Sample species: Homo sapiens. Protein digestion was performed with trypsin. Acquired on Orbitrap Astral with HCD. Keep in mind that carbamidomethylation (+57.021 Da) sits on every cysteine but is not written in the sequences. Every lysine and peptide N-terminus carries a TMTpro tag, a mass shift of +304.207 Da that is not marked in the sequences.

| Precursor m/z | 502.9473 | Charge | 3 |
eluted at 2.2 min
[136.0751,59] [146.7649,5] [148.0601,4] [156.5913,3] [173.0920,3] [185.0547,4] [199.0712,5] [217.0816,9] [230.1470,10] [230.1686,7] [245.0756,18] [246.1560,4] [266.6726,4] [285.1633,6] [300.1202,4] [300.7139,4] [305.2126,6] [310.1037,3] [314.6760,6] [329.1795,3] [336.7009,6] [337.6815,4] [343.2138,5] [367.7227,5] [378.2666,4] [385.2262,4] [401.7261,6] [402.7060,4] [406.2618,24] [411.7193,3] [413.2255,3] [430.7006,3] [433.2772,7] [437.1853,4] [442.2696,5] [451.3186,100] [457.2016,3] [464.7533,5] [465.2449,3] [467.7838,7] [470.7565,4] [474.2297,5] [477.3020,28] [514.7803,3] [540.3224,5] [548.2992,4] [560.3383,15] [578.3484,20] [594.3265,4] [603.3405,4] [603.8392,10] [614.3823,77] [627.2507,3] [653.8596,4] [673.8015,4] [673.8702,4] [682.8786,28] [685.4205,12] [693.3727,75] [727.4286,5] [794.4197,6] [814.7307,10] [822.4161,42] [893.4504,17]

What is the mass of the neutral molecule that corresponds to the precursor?
With 1.00728 as the proton mass, (m/z − 1.00728) × 3 = 1505.820 Da.

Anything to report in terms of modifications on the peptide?
No, none.

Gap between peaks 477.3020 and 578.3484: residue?
Observed difference: 101.0464. Matching residue: threonine (T). Residue mass: 101.0477.

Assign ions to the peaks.
136.08 imm Y; 173.09 int(AT); 199.07 int(TD-H2O); 217.08 int(TD); 245.08 int(DE); 305.21 tag ion; 343.21 y3++; 378.27 a1; 406.26 b1; 451.32 y1; 465.24 y5++; 477.30 b2; 560.34 b3-H2O; 578.35 b3; 614.38 y2; 685.42 y3; 693.37 b4; 794.42 a5; 822.42 b5; 893.45 b6

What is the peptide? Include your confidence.
TATDEAYK, 0.99

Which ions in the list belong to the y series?
y1, y2, y3 and y5.

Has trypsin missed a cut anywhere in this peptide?
Zero missed sites.